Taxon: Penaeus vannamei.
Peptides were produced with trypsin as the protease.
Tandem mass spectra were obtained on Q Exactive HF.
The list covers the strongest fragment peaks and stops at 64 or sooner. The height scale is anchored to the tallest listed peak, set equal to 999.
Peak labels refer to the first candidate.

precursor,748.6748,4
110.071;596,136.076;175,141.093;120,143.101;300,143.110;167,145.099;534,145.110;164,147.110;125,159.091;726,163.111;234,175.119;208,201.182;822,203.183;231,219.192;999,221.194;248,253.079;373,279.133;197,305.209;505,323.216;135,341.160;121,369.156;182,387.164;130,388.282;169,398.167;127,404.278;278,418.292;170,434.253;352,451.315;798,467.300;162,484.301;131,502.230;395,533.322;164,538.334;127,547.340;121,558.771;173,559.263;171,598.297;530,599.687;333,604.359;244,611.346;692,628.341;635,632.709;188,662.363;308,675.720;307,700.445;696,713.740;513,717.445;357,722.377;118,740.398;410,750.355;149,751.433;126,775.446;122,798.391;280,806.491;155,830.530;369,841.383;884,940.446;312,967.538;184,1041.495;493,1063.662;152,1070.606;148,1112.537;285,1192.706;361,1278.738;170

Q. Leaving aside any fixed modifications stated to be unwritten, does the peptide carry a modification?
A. Yes. What should be reported: an iTRAQ 8-plex tag on the N-terminus, an iTRAQ 8-plex tag on K7, carbamidomethylation on C17 and an iTRAQ 8-plex tag on K18.

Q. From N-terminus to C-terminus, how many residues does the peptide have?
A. Number of residues: 18.

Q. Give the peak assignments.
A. 451.315: y_1, 611.346: y_2, 740.398: y_3, 404.278: b_1, 533.322: b_2, 604.359: b_3, 717.445: b_4, 830.530: b_5, 484.301: b_6++, 700.445: b_7++, 467.300: b_7+++, 806.491: b_9++, 599.687: b_11+++, 632.709: b_12+++, 675.720: b_13+++, 713.740: b_14+++, 751.433: b_15+++, 722.377: y_3-H2O, 398.167: int. PDGQ, 110.071: Imm-H

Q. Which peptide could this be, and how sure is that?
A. [iTRAQ8plex]-VEALLHK[iTRAQ8plex]PDGQVENLEC[Carbamidomethyl]K[iTRAQ8plex]
Probability: 0.99
Not ruled out: none in contention

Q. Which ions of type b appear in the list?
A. b1, b2, b3, b4, b5, b6, b7, b9, b11, b12, b13, b14 and b15.

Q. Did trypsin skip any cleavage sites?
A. Zero.

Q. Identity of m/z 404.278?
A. At m/z 404.278 the ion is b_1, which denotes the first residue (V), charge 1+.

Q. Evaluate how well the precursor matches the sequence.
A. The calculated m/z is 748.6730, so the error is +2.5 ppm.